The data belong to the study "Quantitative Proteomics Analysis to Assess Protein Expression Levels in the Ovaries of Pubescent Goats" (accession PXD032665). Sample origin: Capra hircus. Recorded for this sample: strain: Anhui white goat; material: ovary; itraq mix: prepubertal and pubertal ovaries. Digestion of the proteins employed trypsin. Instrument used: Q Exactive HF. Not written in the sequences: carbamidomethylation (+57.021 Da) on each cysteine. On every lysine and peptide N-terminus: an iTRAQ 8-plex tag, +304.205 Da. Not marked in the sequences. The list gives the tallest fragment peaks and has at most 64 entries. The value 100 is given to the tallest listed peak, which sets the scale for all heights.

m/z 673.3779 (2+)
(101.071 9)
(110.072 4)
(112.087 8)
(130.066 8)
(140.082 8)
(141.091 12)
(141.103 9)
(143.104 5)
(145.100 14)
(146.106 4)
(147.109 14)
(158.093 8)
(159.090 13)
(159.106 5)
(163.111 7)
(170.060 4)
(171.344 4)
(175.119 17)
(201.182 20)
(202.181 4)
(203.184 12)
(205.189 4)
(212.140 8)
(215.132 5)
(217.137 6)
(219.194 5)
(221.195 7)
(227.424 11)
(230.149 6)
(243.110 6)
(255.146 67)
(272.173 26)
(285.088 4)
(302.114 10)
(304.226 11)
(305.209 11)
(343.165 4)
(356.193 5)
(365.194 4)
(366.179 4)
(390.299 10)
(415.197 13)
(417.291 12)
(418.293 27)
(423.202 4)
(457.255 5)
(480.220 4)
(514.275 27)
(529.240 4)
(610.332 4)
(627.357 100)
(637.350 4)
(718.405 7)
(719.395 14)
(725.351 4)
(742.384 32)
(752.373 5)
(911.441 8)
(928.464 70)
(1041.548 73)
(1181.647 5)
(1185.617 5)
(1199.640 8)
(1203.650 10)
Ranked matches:
#1 IWDIGGQPR | 50%
#2 LWDIGGQPR | 50%
Precursor neutral mass: 1344.741 Da
Ions assigned (first sequence):
101.071,Q immonium
112.087,R-NH3 immonium
158.093,y1-NH3
159.090,W immonium
175.119,y1
243.110,internal-GGQ
255.146,y2-NH3
272.173,y2
302.114,internal-WD
356.193,internal-IGGQ
390.299,a1
415.197,internal-WDI
418.293,b1
457.255,y4
514.275,y5
610.332,y6-NH3
627.357,y6
719.395,b3
725.351,y7-NH3
742.384,y7
911.441,y8-NH3
928.464,y8